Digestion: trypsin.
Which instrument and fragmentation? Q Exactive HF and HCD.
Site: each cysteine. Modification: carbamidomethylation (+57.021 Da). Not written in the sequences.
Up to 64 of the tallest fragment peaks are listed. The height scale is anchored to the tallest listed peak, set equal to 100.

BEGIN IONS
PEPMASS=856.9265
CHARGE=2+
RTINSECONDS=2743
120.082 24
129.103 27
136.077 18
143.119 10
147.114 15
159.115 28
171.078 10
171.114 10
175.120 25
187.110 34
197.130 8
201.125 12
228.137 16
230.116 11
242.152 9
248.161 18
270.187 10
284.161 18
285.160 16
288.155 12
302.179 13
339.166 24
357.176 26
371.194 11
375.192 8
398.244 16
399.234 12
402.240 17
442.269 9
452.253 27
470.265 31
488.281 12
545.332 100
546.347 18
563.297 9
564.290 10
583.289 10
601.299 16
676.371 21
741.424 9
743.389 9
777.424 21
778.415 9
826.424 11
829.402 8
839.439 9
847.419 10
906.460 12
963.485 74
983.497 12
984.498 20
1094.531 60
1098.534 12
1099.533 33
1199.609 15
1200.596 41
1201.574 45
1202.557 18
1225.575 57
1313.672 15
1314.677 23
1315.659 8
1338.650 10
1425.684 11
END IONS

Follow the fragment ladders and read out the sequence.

Precursor (2+) at m/z 856.9265: neutral mass 1711.838 Da.

Reading from the C-terminal end, the y series starts at water plus a proton (19.018):
y1 147.114: +128.096 = K
y2 248.161: +101.047 = T
y 545.332: +297.171 = an unread stretch
y 676.371: +131.039 = M
y 777.424: +101.053 = T
y 906.460: +129.036 = E
y 963.485: +57.025 = G
y 1094.531: +131.046 = M
y 1225.575: +131.044 = M
y 1338.650: +113.075 = L/I
y 1425.684: +87.034 = S
Interval from the last y ion to the full peptide (MH+): 287.16 = an unread stretch

Stepping through the b ions from the N-terminus, beginning from a proton (1.007):
b2 187.110: +186.103 = a gap that fits S + V (order open)
b3 288.155: +101.045 = T
b4 375.192: +87.037 = S
b5 488.281: +113.089 = L/I

From these steps alone: [186.103]TSLMMGETM[297.171]TK. Each L may be isoleucine.

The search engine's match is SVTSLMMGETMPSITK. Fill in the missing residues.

Gap 186.103 -> SV (186.100)
Gap 297.171 -> PSI (297.169)
The peptide's calculated mass is 1711.819 Da.

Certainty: 99%
Assigned peaks: 545.332 y5 | 963.485 y9 | 1094.531 y10 | 1225.575 y11 | 187.110 b2 | 470.265 b5-H2O | 159.115 a2 | 129.103 y1-H2O | 357.176 b4-H2O | 777.424 y7 | 676.371 y6 | 248.161 y2 | 601.299 b6-H2O | 147.114 y1 | 201.125 int. VT | 488.281 b5 | 288.155 b3 | 906.460 y8 | 1425.684 y13 | 1338.650 y12 | 375.192 b4